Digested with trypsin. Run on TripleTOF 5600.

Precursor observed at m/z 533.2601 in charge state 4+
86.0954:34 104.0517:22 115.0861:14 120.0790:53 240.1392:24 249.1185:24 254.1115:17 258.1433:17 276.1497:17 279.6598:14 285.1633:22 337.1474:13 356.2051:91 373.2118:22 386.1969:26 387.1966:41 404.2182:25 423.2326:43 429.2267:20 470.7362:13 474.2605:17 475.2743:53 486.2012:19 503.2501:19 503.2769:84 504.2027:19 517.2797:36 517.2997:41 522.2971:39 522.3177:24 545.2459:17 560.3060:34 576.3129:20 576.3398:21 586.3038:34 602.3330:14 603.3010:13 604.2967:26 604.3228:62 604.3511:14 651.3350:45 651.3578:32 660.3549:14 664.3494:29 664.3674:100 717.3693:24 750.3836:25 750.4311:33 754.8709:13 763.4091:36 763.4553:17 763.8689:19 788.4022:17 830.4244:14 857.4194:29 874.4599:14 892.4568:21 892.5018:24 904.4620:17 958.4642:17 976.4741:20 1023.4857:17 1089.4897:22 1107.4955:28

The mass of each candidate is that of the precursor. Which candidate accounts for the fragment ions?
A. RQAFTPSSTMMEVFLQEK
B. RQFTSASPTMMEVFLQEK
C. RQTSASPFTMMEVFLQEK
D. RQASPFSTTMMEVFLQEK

The peptide is RQAFTPSSTMMEVFLQEK (A). b and y ions matched: 10 for A, 5 for B, 5 for C and 6 for D.

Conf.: secure, 99%
Peak labels:
404.22 → y(3)
517.30 → y(4)
664.37 → y(5)
763.87 → y(13)^2
285.16 → b(2)
356.21 → b(3)
503.28 → b(4)
604.32 → b(5)
788.40 → b(7)
976.47 → b(9)
258.14 → y(2)-H2O
386.20 → y(3)-H2O
373.21 → y(6)-H2O^2
874.46 → y(7)-H2O
503.25 → y(8)-H2O^2
754.87 → y(13)-H2O^2
586.30 → b(5)-H2O
857.42 → b(8)-H2O
958.46 → b(9)-H2O
86.10 → immonium L/I
104.05 → immonium M
120.08 → immonium F